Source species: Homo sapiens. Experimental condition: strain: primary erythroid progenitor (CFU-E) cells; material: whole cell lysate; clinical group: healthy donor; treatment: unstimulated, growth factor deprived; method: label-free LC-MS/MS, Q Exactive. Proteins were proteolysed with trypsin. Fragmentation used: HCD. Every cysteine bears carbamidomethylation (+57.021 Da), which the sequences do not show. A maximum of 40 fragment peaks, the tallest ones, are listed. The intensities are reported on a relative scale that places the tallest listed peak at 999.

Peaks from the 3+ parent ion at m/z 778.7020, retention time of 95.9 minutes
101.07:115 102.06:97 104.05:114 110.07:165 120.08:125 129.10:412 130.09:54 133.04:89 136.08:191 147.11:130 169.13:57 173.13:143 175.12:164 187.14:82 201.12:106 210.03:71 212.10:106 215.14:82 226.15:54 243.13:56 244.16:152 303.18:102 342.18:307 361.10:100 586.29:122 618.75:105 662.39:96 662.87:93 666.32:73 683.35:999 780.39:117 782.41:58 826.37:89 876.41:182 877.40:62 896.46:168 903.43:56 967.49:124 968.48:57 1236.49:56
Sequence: KEM[Oxidation]SADVVCMSLANVPPGEQR 0.85
Mods: oxidation on M3
Formula: C95H160N28O34S3
Calculated mass: 2333.0814 Da
Error: +1.2 ppm
Bond coverage: 8 of 20
Organism: Homo sapiens
Observed mass: 2333.084 Da
Fragment matches:
- y1, 175.12
- y2, 303.18
- y5, 586.29
- y6, 683.35
- y6^2+, 342.18
- y7, 782.41
- y8, 896.46
- y9, 967.49
- b8, 876.41
- b15^2+, 826.37
- y6-NH3, 666.32
- b11-H2O^2+, 618.75
- int SL-CO, 173.13
- int SL, 201.12
- Imm-Q, 101.07
- Imm-E, 102.06
- Imm-M, 104.05
- Imm-C(cam), 133.04